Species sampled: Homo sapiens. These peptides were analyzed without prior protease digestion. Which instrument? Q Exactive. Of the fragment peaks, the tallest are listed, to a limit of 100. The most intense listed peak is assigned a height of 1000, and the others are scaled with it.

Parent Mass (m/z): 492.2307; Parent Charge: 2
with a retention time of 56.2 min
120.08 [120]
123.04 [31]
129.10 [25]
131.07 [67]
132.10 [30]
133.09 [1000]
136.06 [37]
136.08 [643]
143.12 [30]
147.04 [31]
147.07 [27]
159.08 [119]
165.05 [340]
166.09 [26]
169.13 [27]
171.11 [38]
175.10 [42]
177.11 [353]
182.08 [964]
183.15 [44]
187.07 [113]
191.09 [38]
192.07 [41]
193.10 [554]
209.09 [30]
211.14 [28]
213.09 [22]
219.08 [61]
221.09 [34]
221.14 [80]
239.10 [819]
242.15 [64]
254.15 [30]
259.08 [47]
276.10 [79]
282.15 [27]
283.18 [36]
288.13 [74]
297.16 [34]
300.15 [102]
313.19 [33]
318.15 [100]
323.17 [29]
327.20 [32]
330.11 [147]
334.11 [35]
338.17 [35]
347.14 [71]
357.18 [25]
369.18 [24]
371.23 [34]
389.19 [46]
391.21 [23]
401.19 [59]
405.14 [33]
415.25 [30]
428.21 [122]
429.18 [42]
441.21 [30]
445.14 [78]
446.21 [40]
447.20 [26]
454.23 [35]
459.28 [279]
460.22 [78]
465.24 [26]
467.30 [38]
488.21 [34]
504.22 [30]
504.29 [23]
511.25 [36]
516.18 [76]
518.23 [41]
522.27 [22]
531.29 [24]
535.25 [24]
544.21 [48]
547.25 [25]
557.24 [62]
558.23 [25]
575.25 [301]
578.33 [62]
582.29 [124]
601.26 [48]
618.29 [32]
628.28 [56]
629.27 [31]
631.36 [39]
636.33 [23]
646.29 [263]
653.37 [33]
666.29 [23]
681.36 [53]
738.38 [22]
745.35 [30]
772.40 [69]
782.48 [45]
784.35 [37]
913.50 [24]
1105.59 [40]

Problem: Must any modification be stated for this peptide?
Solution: Yes - oxidation on M5.

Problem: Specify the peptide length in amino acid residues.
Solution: 9 residues long.

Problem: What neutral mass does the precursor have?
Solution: Mass (neutral) 982.447 Da, computed as (m/z − 1.00728) × 2.

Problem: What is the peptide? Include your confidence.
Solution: DALQM[Oxidation]AVGY
ID confidence: 0.99

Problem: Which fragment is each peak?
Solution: 136.08 Y immonium, 159.08 a2, 182.08 y1, 187.07 b2, 221.09 y2-H2O, 239.10 y2, 282.15 b3-H2O, 300.15 b3, 313.19 internal-ALQ, 318.15 internal-M[Oxidation]AV, 338.17 y3, 347.14 internal-QM[Oxidation]A, 389.19 internal-LQM[Oxidation], 428.21 b4, 446.21 internal-QM[Oxidation]AV, 460.22 internal-ALQM[Oxidation], 511.25 b5-CH4SO, 547.25 a5, 557.24 b5-H2O, 558.23 b5-NH3, 575.25 b5, 582.29 b6-CH4SO, 618.29 a6, 628.28 b6-H2O, 646.29 b6, 681.36 b7-CH4SO, 738.38 b8-CH4SO

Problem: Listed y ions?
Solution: y1, y2 and y3.

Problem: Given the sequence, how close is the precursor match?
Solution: Expected m/z 492.2288; deviation +3.9 ppm.